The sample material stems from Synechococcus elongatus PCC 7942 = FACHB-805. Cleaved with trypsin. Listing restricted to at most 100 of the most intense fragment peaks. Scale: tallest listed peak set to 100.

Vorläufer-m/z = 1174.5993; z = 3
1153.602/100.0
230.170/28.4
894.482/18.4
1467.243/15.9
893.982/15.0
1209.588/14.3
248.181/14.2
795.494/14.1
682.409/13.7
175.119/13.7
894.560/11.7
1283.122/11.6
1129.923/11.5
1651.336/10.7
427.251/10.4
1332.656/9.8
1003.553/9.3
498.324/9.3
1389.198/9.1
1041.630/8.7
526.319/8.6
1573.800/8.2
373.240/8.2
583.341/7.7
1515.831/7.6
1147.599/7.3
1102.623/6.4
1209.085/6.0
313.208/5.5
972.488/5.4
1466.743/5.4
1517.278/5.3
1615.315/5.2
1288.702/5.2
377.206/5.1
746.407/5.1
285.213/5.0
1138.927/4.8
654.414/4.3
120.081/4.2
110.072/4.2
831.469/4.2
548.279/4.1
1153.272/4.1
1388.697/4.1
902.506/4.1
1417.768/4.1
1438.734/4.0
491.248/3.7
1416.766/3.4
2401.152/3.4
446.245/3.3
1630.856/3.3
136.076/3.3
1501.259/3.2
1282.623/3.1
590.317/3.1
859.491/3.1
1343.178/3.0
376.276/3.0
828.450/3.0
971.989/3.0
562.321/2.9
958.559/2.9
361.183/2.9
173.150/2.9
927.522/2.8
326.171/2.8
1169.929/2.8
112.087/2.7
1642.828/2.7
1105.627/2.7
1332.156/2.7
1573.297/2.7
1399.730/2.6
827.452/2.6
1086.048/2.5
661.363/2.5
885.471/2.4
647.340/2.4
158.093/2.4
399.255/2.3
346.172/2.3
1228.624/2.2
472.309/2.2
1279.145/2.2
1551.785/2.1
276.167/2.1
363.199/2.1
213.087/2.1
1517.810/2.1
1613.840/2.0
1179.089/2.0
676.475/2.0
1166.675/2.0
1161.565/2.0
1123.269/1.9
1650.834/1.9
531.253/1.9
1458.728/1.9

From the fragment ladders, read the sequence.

Converting the precursor at m/z 1174.5993 (3+) to neutral mass gives 3520.776 Da.

y ladder (C-terminus first), start = water + proton (19.018):
y1 175.119: +156.101 = R
y2 276.167: +101.048 = T
y3 363.199: +87.032 = S
y5 548.279: +185.080 = a gap that fits A + N, or G + Q (order open)
y6 661.363: +113.084 = L/I
y8 831.469: +170.106 = a gap that fits A + V, or G + L/I (order open)
y9 902.506: +71.037 = A
y10 1003.553: +101.047 = T
y11 1102.623: +99.070 = V
y12 1288.702: +186.079 = W
y13 1416.766: +128.064 = Q
y14 1515.831: +99.065 = V
y15 1630.856: +115.025 = D
Spacing between the final y ion and MH+: 1890.93 = a gap of unknown composition

b fragments, read from the N-terminus, starting with one proton (1.007):
b1 377.206: +376.199 = M(+15.99) with the terminal +229.16
b2 491.248: +114.042 = N
b3 590.317: +99.069 = V
b4 647.340: +57.023 = G
b5 746.407: +99.067 = V
b6 859.491: +113.084 = L/I
b7 958.559: +99.068 = V
b8 1105.627: +147.068 = F

b 1105.627 plus y 1630.856 differs from the neutral mass plus two protons by 786.31 = a gap of unknown composition

Reading, N- to C-terminus: [TMT6plex]-M[Oxidation]NVGVLVF<gap 786.31>DVQWVTA<gap 170.106>L<gap 185.080>STR (unresolved stretches are given as masses). Each L may be isoleucine.

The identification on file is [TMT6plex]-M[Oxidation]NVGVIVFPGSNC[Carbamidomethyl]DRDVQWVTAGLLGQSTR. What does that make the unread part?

PGSNC[Carbamidomethyl]DR accounts for the 786.31 gap (calc. 786.308).
GL accounts for the 170.106 gap (calc. 170.106).
GQ accounts for the 185.080 gap (calc. 185.080).
The whole peptide comes to 3520.776 Da, against 3520.776 measured.

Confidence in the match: near certain
Peaks accounted for: immonium R-NH3 = 112.087, immonium F = 120.081, y1-NH3 = 158.093, y1 = 175.119, tag ion = 230.170, y2 = 276.167, y3-NH3 = 346.172, y3 = 363.199, b1 = 377.206, b2-CH4SO = 427.251, b2 = 491.248, b3-CH4SO = 526.319, y5-NH3 = 531.253, y5 = 548.279, a3 = 562.321, b4-CH4SO = 583.341, b3 = 590.317, b4 = 647.340, y6 = 661.363, b5-CH4SO = 682.409, b5 = 746.407, b6-CH4SO = 795.494, y8 = 831.469, b6 = 859.491, y9-NH3 = 885.471, y16++ = 893.982, y16++ M+1 = 894.482, b7-CH4SO = 894.560, y9 = 902.506, b7 = 958.559, y10 = 1003.553, b8-CH4SO = 1041.630, y11 = 1102.623, b8 = 1105.627, p-CH4SO+++ = 1153.272, y22++ = 1209.085, y22++ M+1 = 1209.588, y23++ = 1282.623, y12 = 1288.702, y24++ = 1332.156, y25++ = 1388.697, y25++ M+1 = 1389.198, y13-NH3 = 1399.730, y13 = 1416.766, y13 M+1 = 1417.768, y27++ = 1466.743, y27++ M+1 = 1467.243, y14 = 1515.831, y29++ = 1573.297, y29++ M+1 = 1573.800, y15-NH3 = 1613.840, b28-NH3++ = 1615.315, y15 = 1630.856